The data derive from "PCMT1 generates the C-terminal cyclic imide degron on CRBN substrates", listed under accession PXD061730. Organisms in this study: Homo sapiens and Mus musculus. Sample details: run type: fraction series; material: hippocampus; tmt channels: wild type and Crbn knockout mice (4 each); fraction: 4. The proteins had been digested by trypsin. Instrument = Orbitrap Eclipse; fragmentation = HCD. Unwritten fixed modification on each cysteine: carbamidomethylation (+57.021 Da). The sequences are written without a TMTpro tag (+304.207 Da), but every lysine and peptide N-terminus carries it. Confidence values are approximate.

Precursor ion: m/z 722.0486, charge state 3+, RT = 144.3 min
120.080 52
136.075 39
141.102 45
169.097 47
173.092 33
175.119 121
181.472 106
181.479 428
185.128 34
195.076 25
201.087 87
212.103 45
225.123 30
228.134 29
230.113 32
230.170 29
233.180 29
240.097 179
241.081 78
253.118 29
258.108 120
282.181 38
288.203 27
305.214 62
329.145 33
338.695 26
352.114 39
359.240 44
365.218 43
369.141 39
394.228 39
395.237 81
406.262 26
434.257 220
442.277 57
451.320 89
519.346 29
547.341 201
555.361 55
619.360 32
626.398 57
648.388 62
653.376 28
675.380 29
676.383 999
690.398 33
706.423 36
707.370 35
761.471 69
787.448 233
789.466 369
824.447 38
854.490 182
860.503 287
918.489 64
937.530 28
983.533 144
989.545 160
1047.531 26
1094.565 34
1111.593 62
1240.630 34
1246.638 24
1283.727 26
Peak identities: 175.119 y(1); 288.203 y(2); 359.240 y(3); 619.360 y(5); 690.398 y(6); 787.448 y(7); 394.228 y(7)^2; 918.489 y(8); 1047.531 y(9); 434.257 b(1); 547.341 b(2); 676.383 b(3); 789.466 b(4); 860.503 b(5); 989.545 b(6); 1246.638 b(8); 442.277 y(4)-CH4SO; 555.361 y(5)-CH4SO; 626.398 y(6)-CH4SO; 854.490 y(8)-CH4SO; 983.533 y(9)-CH4SO; 1111.593 y(10)-CH4SO; 1240.630 y(11)-CH4SO; 406.262 a(1); 519.346 a(2); 648.388 a(3); 761.471 a(4); 141.102 int PA-CO; 169.097 int PA; 173.092 int AE-CO; 185.128 int IA; 201.087 int AE; 230.113 int EQ-CO; 240.097 int EQ-H2O; 258.108 int EQ; 282.181 int PAL; 329.145 int AEQ; 305.214 cleaved tag
Possible sequences: {"EIEIAEQEMPALM[Oxidation]ALR": "99%"}
Chemical formula: C87[13C]7H159N21[15N]2O30S2
Error: -0.0 ppm
Matched intensity: 75%
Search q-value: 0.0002
Neutral mass: 2163.124 Da